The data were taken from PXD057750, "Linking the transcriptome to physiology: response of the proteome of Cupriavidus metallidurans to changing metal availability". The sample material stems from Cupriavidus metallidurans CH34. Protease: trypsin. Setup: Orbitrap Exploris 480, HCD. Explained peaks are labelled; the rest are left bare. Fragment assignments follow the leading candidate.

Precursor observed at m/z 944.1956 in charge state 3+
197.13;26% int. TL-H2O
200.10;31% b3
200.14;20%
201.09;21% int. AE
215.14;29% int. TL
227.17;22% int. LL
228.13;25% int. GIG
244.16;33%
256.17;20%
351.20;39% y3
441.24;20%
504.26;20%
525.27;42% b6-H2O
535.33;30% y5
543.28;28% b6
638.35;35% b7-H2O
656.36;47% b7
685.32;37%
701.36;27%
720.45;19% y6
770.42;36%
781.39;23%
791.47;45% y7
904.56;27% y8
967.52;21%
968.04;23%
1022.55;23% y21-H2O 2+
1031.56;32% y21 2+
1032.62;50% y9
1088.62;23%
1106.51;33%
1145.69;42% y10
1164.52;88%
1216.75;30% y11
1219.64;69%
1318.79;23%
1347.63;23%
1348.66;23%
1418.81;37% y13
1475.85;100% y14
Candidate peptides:
#1 GAAETLLIQGGSSGIGTTAIQIAK(+57.02)ALGFK - 0.90
Chemical formula: C125H212N34O40; Monoisotopic mass: 2829.5600 Da; Precursor mass error: +1.8 ppm; Stretches of unproven order: G1-A3, E4-L6, Q9-I15, A25-L26, G27-K29